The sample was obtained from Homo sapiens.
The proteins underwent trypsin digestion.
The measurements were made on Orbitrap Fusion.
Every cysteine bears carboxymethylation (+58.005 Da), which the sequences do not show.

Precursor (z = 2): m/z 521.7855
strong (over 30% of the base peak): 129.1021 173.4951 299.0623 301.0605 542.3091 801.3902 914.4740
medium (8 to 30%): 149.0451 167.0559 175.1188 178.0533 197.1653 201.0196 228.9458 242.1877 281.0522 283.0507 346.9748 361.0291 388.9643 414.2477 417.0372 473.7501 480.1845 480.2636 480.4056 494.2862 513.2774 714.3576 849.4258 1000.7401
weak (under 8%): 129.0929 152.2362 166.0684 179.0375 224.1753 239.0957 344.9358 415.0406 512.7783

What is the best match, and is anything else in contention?
  KLSGDQPAAR | very high

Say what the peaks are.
[(175.1188, "y(1)"), (224.1753, "b(2)-H2O"), (242.1877, "b(2)"), (414.2477, "y(4)"), (512.7783, "parent-H2O 2+"), (513.2774, "parent-NH3 2+"), (542.3091, "y(5)"), (714.3576, "y(7)"), (801.3902, "y(8)"), (914.4740, "y(9)")]

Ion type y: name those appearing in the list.
y1, y4, y5, y7, y8 and y9.

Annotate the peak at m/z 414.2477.
mz=414.2477; ion=y(4); description=the last 4 residues (PAAR), charge 1+

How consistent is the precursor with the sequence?
The computed m/z is 521.7856; the error is therefore -0.2 ppm.